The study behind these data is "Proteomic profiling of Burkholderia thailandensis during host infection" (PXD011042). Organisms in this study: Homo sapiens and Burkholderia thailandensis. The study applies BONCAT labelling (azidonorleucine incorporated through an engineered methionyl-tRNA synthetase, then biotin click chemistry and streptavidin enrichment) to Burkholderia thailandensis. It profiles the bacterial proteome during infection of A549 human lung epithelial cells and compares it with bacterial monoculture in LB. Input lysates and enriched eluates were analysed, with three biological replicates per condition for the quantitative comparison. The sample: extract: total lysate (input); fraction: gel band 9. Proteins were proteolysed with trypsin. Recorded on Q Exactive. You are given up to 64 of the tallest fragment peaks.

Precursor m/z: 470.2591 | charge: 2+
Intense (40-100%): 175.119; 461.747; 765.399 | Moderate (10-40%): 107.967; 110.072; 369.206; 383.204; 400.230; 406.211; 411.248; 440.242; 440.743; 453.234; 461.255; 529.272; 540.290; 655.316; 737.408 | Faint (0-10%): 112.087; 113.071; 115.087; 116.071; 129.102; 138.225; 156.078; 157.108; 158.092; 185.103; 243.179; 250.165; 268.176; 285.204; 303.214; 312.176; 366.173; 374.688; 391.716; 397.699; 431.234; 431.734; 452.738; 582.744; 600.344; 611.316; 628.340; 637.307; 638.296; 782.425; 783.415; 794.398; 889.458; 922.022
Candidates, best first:
- KRDEVHR (firm)
Formula: C38H66N16O12
Calculated mass: 938.5046 Da
Cleavages seen: 6 of 6
Source protein: Small ribosomal subunit protein uS7 (rpsG, Q2SU23)
Neutral mass: 938.504 Da
Ions assigned:
Imm-H: 110.072
Imm-R-NH3: 112.087
y1-H2O: 157.108
y1-NH3: 158.092
y1: 175.119
b2-NH3: 268.176
b2: 285.204
y2: 312.176
b6-NH3²⁺: 374.688
b6²⁺: 383.204
y6-NH3²⁺: 397.699
b3: 400.230
y6²⁺: 406.211
y3: 411.248
precursor-H2O²⁺: 461.255
precursor-NH3²⁺: 461.747
b4: 529.272
y4: 540.290
a5: 600.344
b5-NH3: 611.316
b5: 628.340
y5-H2O: 637.307
y5-NH3: 638.296
y5: 655.316
a6: 737.408
b6: 765.399
y6-NH3: 794.398